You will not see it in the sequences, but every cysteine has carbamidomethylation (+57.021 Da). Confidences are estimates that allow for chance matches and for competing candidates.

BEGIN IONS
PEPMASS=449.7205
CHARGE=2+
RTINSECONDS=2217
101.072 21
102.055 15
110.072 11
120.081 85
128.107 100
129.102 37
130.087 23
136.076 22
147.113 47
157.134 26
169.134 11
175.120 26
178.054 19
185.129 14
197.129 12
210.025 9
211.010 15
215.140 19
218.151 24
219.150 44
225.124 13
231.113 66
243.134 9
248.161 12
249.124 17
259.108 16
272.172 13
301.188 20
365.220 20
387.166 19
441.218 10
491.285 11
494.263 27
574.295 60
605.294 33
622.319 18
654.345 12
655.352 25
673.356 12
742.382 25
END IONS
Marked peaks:
147.113 y1 +K
218.151 y2 +A
365.220 y3 +F
494.263 y4 +E
622.319 y5 +Q
129.102 y1-H2O
130.087 y1-NH3
605.294 y5-NH3
259.108 b2-H2O
387.166 b3-H2O
102.055 a1
249.124 a2
101.072 immonium Q
120.081 immonium F
Possible peptides:
* EFQEFAK (99%)
PTMs: none
Elemental formula: C42H59N9O13
Monoisotopic mass: 897.4232 Da
Mass error: +3.6 ppm
Intensity explained: 40%
Backbone bonds with an ion: 5 of 6
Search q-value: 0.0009
From protein: ABC transporter substrate-binding protein (KB449_10490, A0ABT6TEX3)
Observed mass: 897.426 Da
Order not fixed by the main ion series: E1-F2

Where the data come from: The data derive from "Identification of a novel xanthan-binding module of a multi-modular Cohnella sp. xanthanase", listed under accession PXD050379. The specimen is from Cohnella sp. Protease: trypsin. How were the spectra acquired? On Q Exactive HF, using HCD.